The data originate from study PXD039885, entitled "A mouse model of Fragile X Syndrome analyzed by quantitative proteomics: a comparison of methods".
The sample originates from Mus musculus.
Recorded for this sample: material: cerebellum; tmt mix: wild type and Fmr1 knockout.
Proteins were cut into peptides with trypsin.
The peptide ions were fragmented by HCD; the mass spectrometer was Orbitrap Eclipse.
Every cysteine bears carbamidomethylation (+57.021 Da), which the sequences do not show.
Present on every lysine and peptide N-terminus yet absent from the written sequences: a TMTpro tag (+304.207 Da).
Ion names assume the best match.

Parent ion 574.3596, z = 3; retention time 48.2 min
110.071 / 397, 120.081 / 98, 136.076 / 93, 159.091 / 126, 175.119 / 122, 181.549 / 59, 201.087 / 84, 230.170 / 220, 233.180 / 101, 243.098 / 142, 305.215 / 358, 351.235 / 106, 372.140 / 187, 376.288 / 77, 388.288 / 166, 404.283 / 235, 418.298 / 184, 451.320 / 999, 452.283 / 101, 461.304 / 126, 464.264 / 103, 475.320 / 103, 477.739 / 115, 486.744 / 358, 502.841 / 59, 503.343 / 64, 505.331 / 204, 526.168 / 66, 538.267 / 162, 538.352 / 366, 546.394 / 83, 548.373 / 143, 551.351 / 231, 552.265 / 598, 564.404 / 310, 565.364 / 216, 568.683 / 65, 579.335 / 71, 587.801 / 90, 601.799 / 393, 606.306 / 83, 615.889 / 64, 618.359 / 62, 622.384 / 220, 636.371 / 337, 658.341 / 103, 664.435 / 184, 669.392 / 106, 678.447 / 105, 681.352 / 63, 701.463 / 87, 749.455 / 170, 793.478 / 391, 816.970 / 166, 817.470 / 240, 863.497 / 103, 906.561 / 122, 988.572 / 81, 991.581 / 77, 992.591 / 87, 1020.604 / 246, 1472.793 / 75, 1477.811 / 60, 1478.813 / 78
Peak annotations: y1 +K at 451.320, y2 +I at 564.404, y3 +H at 701.463, y3 2+ at 351.235, b1 +V at 404.283, b2 +F at 551.351, b3 +I at 664.435, b4 +E at 793.478, b5 +L at 906.561, b6 +N at 1020.604, b7 2+ +H at 579.335, y2-H2O at 546.394, a1 at 376.288, parent-NH3 3+ at 568.683, immonium H at 110.071, immonium F at 120.081, tag ion at 305.215
Best candidate: VFIELNHIK
Match probability: 0.99
Modifications: only the fixed ones
Molecular formula: C69[13C]14H135N15[15N]4O19
Calculated monoisotopic mass: 1720.0533 Da
Error: +2.1 ppm
Intensity explained: 37%
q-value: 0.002
Precursor neutral mass: 1720.057 Da